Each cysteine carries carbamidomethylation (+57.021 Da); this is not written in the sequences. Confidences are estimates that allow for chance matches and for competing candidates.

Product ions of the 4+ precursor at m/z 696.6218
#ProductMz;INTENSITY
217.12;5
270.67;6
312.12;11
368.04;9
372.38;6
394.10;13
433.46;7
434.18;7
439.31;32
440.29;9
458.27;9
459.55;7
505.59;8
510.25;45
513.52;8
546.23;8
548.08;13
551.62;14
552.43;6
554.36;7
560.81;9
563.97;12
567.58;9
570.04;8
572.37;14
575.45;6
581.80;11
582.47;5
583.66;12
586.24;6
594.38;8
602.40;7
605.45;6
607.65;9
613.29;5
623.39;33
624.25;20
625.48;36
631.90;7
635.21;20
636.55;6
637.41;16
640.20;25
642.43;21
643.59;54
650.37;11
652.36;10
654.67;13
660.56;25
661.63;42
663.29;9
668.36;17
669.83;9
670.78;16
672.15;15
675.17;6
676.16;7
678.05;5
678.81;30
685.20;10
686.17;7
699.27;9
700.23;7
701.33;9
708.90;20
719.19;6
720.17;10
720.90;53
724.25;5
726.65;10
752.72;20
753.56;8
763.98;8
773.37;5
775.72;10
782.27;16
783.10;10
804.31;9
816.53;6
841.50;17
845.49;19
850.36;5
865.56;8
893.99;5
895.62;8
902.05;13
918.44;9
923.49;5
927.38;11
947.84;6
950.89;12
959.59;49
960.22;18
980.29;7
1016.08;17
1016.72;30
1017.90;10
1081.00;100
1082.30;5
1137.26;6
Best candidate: LLRDYQELMN[Deamidated]TKLALDLEIATYR
Conf.: less likely, 30%
Could also be: LLRDYQELMNTKLALDLEIATYR at M+1 [less likely, 25%]
Assigned peaks (first sequence): b18++ = 1081.00, y4 = 510.25, b5 = 661.63, y5 = 623.39, y3 = 439.31, b17++ = 1016.72, b16++ = 960.22, y3 13C = 440.29, b7 = 918.44, y7 = 865.56, y7++ = 433.46, y5-H2O = 605.45

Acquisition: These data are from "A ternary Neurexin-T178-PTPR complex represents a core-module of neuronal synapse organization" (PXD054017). Organisms in this study: Mus musculus and Rattus norvegicus. Sample conditions: material: brain membrane fraction; treatment: affinity purification with anti-XKR6; method: Orbitrap Elite, CID top10. The protein sample was treated with trypsin for digestion. Fragments were measured at unit resolution, so match them within 0.5 m/z.